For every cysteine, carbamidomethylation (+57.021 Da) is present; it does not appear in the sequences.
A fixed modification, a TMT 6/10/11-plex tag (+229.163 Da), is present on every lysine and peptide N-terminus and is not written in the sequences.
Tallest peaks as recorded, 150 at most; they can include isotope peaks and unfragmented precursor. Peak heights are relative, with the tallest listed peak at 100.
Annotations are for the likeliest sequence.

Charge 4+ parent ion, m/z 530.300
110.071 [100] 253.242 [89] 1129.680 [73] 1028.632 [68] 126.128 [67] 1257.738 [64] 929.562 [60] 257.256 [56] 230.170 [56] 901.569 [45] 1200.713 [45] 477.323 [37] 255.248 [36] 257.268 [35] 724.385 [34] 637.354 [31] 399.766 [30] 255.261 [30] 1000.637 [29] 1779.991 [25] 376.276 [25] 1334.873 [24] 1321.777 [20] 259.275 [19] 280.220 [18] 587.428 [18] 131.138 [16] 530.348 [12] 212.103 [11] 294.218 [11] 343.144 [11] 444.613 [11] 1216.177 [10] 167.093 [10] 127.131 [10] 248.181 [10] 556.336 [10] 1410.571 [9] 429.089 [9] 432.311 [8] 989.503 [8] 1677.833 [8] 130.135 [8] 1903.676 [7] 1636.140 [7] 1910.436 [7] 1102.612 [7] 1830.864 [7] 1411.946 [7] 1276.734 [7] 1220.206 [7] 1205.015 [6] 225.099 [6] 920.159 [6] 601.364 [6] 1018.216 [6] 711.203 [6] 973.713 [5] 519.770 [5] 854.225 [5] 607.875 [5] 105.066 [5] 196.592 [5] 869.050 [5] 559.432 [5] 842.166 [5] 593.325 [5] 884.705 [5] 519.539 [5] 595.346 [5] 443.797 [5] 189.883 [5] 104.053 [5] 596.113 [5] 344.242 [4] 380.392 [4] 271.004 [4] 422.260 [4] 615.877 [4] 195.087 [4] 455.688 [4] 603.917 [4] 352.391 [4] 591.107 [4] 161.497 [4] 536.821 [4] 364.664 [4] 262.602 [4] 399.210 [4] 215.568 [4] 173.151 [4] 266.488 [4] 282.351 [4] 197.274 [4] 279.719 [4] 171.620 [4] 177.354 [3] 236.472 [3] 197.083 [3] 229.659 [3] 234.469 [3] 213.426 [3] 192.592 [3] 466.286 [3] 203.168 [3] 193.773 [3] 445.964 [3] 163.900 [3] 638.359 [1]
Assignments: 376.276 y1 +K, 477.323 y2 +T, 637.354 y3 +C, 724.385 y4 +S, 989.503 y7 +AGH, 587.428 b1 +K, 294.218 b1^2, 399.766 b3^2 +PN, 929.562 b4 +M, 1028.632 b5 +V, 1129.680 b6 +T, 1200.713 b7 +A, 1257.738 b8 +G, 556.336 b6-H2O^2, 559.432 a1, 901.569 a4, 1000.637 a5, 167.093 internal GH-CO, 195.087 internal GH, 212.103 internal PN, 225.099 internal HS, 343.144 internal PNM, 104.053 imm(M), 110.071 imm(H), 230.170 cleaved tag, 126.128 tag reporter, 127.131 tag reporter, 130.135 tag reporter, 131.138 tag reporter, 638.359 y3 iso1
What it could be:
#1 KPNMVTAGHSCTK (confident, 99%)
Modifications: only the fixed ones | Molecular formula: C82[13C]12H159N22[15N]3O25S2 | Theoretical neutral mass: 2117.1694 Da | Matched intensity: 56% | Observed mass: 2117.171 Da | Order not fixed by the main ion series: P2-N3

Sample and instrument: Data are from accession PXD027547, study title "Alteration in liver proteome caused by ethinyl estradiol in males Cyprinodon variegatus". Sample origin: Cyprinodon variegatus. Enzyme used for proteolysis: trypsin. Spectrometer: LTQ Orbitrap Elite.